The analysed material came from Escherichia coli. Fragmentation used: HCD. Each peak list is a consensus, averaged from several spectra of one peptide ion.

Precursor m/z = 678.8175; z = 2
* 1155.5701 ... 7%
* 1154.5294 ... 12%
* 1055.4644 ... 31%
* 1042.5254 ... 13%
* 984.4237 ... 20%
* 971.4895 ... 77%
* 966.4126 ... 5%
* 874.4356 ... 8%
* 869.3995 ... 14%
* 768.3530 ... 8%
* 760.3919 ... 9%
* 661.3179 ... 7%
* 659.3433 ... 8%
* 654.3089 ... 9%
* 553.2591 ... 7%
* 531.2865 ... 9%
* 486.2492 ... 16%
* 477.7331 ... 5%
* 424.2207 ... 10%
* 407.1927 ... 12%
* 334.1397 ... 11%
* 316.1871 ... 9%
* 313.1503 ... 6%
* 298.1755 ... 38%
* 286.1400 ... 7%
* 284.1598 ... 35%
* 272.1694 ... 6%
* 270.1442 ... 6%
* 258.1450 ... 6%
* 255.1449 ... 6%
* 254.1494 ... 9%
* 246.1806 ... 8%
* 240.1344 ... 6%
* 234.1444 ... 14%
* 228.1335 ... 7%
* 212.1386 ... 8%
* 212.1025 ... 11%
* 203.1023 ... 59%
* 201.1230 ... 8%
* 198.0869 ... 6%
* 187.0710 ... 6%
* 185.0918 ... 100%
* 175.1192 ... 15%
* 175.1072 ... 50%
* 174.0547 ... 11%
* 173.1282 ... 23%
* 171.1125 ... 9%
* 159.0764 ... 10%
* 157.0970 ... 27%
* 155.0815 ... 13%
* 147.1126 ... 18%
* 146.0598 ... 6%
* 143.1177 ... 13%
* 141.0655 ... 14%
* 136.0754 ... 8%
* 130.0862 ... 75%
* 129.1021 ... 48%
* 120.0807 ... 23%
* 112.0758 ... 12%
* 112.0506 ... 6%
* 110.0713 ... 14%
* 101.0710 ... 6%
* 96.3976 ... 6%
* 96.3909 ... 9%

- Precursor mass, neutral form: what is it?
  1355.620 Da. Working: subtract the proton mass 1.00728 from the m/z, then multiply by 2.

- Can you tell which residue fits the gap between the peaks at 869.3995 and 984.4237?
  The difference is 115.0242, which corresponds to aspartate (D), residue mass 115.0269.

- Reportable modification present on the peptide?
  Yes. Reportable: oxidation to kynurenine on W10.

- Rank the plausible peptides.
  TTVADTNTEW(+3.99)SK [0.99]

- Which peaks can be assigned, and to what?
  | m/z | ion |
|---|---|
| 147.1126 | y1 |
| 234.1444 | y2 |
| 424.2207 | y3 |
| 553.2591 | y4 |
| 654.3089 | y5 |
| 768.3530 | y6 |
| 869.3995 | y7 |
| 984.4237 | y8 |
| 1055.4644 | y9 |
| 1154.5294 | y10 |
| 203.1023 | b2 |
| 129.1021 | y1-18 |
| 130.0862 | y1-17 |
| 407.1927 | y3-17 |
| 966.4126 | y8-18 |
| 185.0918 | b2-18 |
| 284.1598 | b3-18 |
| 175.1072 | a2 |
| 143.1177 | int(VA-28) |
| 159.0764 | int(AD-28) |
| 171.1125 | int(VA) |
| 173.1282 | int(TV-28) |
| 187.0710 | int(AD) |
| 201.1230 | int(TV) |
| 286.1400 | int(VAD) |

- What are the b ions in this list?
  b2.